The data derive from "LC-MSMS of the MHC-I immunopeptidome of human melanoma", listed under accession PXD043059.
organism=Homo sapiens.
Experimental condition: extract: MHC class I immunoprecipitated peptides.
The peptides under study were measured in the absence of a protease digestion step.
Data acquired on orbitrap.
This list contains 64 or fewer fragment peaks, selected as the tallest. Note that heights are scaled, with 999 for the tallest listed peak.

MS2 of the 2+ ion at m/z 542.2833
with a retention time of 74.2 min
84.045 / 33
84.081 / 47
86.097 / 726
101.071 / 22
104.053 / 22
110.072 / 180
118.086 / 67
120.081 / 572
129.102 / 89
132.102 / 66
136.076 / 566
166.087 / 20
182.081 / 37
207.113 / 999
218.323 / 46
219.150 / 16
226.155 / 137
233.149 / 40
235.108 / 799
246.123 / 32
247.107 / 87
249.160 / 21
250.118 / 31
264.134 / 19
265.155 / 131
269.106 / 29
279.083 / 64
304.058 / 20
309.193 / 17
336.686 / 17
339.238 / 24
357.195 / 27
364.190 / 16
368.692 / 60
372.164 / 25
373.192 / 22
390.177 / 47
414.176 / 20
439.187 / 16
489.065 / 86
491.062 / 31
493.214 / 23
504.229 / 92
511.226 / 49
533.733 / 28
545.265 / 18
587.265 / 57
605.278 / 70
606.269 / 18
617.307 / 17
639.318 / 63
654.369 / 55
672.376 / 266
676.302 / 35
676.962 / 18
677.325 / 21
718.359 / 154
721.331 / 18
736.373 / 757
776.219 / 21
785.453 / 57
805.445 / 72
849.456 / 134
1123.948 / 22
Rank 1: AYLPKM[+15.9949]MTL
Probability correct: 0.80
Runners-up: AYLPKMM[+15.9949]TL (0.20)
Source protein: Elongin-A (ELOA, Q14241); Protein positions: 543-551; Observed mass: 1082.552 Da
Peak assignments under the best match: a2 = 207.113 | b2 = 235.108 | y6 = 736.373 | imm(L/I) = 86.097 | imm(Y) = 136.076 | y6-CH4SO = 672.376 | y6-H2O = 718.359 | internal-PK = 226.155 | y7 = 849.456 | internal-PKM[+15.9949]M = 504.229 | internal-PKM[+15.9949]MT = 605.278 | y1 = 132.102 | internal-M[+15.9949]M = 279.083 | y5 = 639.318 | y6++ = 368.692 | y4 = 511.226 | imm(K-NH3) = 84.081 | y2 = 233.149 | internal-LPK = 339.238 | y4-H2O = 493.214 | internal-PKM[+15.9949] = 373.192 | imm(M) = 104.053 | y3 = 364.190